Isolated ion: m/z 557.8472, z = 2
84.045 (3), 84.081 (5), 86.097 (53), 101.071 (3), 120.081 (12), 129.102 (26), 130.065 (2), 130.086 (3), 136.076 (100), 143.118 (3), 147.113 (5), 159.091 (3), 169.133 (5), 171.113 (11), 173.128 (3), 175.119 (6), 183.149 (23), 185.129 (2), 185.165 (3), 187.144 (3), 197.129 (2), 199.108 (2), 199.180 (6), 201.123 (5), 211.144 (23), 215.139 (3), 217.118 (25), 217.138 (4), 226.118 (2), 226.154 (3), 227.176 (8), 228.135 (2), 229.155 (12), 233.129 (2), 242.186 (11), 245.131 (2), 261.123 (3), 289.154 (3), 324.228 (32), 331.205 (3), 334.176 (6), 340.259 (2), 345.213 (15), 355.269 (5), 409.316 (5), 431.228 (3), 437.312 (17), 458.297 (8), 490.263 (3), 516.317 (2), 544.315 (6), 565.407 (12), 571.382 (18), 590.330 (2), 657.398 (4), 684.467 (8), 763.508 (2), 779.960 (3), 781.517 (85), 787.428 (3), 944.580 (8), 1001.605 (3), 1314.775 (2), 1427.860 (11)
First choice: IGYPIIIKPT
Match confidence: 0.99
Molecular formula: C55H91N11O13 | Calculated monoisotopic mass: 1113.6798 Da | Explained intensity: 78% | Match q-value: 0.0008 | Observed mass: 1113.680 Da | Specificity: one end was not made by the enzyme
Interpreted peaks:
m/z 84.081: Imm-K-17
m/z 86.097: Imm-L/I
m/z 136.076: Imm-Y
m/z 143.118: a2
m/z 171.113: b2
m/z 183.149: internal-PI-28
m/z 199.108: y2-18
m/z 199.180: internal-II-28
m/z 211.144: internal-PI
m/z 217.118: y2
m/z 226.154: internal-KP
m/z 227.176: internal-II
m/z 233.129: internal-YP-28
m/z 242.186: internal-IK
m/z 261.123: internal-YP
m/z 324.228: internal-PII
m/z 334.176: b3
m/z 340.259: internal-III
m/z 345.213: y3
m/z 355.269: internal-IIK
m/z 431.228: b4
m/z 437.312: internal-PIII
m/z 458.297: y4
m/z 516.317: a5
m/z 544.315: b5
m/z 565.407: internal-PIIIK
m/z 571.382: y5
m/z 657.398: b6
m/z 684.467: y6
m/z 763.508: y7-18
m/z 781.517: y7
m/z 944.580: y8
m/z 1001.605: y9

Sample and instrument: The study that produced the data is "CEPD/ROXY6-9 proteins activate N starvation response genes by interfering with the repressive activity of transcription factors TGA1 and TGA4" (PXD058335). Material from Arabidopsis thaliana was analysed. Proximity labeling (TurboID) was used to identify proteins near the glutaredoxin-like protein ROXY9/CEPD in Arabidopsis roots, to understand how CEPDs activate nitrogen starvation response genes through TGA1/TGA4 transcription factors. Roots from UBQ10:HA2-TurboID-ROXY9 lines (cepd quadruple mutant background) and a UBQ10:HA2-TurboID control line, grown under full-nutrition or full-to-low nitrogen transfer regimes, were biotin-labeled in 4 independent experiments. The sample: strain: Col-0; material: root; treatment: biotin 150 µM, 1 h; extract: streptavidin pull-down of biotinylated proteins. The digest was prepared with trypsin. Instrument for these spectra: Q Exactive HF. Fragment peaks have been charge-reduced to 1+ wherever their charge could be determined.